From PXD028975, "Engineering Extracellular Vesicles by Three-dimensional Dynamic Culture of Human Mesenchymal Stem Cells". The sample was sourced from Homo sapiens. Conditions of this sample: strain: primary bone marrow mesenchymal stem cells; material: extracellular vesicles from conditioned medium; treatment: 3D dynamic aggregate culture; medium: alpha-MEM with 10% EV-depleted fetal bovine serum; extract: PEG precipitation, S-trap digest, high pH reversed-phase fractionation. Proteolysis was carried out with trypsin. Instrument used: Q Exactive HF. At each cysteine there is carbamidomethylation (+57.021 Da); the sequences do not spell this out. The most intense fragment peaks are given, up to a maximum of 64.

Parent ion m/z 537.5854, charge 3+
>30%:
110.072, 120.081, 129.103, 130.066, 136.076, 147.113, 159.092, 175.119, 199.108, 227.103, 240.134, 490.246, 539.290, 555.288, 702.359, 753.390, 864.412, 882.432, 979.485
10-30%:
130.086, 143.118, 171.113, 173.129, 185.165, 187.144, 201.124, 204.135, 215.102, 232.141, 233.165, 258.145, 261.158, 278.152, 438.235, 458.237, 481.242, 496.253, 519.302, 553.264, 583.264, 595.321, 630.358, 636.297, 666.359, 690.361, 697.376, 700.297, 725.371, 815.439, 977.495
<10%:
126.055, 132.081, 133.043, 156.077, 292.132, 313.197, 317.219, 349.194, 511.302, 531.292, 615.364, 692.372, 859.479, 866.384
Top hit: VGRPEWWM(ox)DYQK
How sure: high, 99%
Modified residues: oxidation on M8
Molecular formula: C74H103N19O20S
Share of listed intensity explained: 27%
Backbone bonds with an ion: 7 of 11
Protein's organism: Homo sapiens
Residues the ladder does not order: V1-R3, P4-E5, Y10-Q11
Peaks accounted for:
129.103  a2
130.086  y1-NH3
136.076  immonium Y
147.113  y1
159.092  immonium W
258.145  y2-NH3
313.197  b3
438.235  y3
511.302  a5
539.290  b5
553.264  y4
636.297  y5-CH4SO
697.376  a6
700.297  y5
725.371  b6